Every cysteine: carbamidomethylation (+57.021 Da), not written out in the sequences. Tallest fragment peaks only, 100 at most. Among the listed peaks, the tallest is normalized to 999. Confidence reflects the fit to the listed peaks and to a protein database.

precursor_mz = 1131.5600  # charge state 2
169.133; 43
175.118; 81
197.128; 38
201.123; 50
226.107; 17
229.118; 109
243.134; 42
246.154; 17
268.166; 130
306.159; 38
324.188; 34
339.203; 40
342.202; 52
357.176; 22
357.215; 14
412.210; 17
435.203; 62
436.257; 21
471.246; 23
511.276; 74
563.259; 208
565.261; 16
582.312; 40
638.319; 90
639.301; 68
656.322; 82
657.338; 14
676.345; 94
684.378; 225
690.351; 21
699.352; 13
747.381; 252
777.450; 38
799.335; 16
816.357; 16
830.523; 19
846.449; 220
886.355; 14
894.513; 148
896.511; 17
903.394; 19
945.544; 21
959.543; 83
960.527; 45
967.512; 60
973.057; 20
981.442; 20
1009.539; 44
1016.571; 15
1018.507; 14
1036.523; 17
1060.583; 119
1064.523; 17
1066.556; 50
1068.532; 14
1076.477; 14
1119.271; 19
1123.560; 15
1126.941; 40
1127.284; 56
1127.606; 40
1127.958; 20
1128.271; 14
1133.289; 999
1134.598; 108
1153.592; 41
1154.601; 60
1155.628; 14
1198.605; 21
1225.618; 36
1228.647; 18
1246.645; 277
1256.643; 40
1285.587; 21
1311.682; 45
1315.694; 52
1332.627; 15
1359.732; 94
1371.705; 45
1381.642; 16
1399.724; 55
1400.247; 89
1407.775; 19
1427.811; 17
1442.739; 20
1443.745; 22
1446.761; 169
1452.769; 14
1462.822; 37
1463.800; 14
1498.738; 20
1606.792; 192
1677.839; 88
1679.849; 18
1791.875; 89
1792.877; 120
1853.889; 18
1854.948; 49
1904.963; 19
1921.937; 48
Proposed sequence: EVIENACSIDATIVAIQEMR
Estimated confidence: 99%
Modifications: only the fixed ones
Molecular formula: C94H160N26O34S2
Theoretical neutral mass: 2261.1032 Da
Mass error: +1.0 ppm
Matched intensity: 45%
Protein's organism: Synechocystis sp.
Neutral mass: 2261.105 Da
Peak labels: 175.118: y1, 201.123: a2, 229.118: b2, 243.134: IE internal, 306.159: y2, 324.188: b3-18, 342.202: b3, 357.176: IEN internal, 435.203: y3, 471.246: b4, 563.259: y4, 638.319: b6-18, 639.301: b6-17, 656.322: b6, 676.345: y5, 747.381: y6, 799.335: b7-17, 816.357: b7, 846.449: y7, 886.355: b8-17, 903.394: b8, 959.543: y8, 1060.583: y9, 1228.647: y11-18, 1246.645: y11, 1359.732: y12, 1446.761: y13, 1606.792: y14, 1677.839: y15, 1791.875: y16, 1792.877: y16 iso1

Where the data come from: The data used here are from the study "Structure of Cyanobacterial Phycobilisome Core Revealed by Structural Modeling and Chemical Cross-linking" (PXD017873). The sample was obtained from Synechocystis sp. PCC 6803 substr. GT-S. The protease here was trypsin. Source instrument: Q Exactive HF.